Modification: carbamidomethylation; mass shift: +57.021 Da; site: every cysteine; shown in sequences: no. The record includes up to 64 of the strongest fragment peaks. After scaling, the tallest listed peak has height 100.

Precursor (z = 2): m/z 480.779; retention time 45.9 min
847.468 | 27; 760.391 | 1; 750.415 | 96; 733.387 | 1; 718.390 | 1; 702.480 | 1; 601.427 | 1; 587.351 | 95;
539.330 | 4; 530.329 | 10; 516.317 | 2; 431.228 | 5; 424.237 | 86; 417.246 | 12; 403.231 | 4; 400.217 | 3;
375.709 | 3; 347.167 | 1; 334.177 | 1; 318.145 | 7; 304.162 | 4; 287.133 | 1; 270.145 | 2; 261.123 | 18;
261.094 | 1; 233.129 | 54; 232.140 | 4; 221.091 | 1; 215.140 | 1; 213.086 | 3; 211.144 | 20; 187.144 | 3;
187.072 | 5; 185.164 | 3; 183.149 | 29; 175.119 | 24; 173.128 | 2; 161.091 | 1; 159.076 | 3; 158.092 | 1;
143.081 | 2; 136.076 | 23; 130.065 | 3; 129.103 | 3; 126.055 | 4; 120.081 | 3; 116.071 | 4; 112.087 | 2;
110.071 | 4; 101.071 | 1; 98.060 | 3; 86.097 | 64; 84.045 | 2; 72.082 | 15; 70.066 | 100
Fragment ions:
imm(P) 70.066
y6 750.415
y5 587.351
y7++ 424.237
imm(L/I) 86.097
int PY-CO 233.129
a2 183.149
y7 847.468
y1 175.119
imm(Y) 136.076
b2 211.144
int PY 261.123
y3 417.246
y4 530.329
int PYG 318.145
b4 431.228
y2 304.162
a4 403.231
y3-NH3 400.217
y6++ 375.709
imm(E-H2O) 84.045
imm(R-NH3) 112.087
int YG 221.091
y2-NH3 287.133
y6-NH3 733.387
y1-NH3 158.092
int YGL 334.177
Top hit: LPYGLLER (0.99)
Mods: none; Molecular formula: C45H73N11O12; Calculated mass: 959.5440 Da; Cleavages seen: 7 of 7; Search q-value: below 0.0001; Source protein: GMP synthase [glutamine-hydrolyzing] (guaA, Q0RRK6); Location: 525-532; Taxon: Frankia alni; Measured neutral mass: 959.543 Da; Order not fixed by the main ion series: none

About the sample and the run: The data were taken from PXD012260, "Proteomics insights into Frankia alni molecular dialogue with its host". The sample was sourced from Frankia alni ACN14a. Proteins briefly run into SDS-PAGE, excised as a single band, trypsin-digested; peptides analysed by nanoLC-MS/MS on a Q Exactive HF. The proteins underwent trypsin digestion.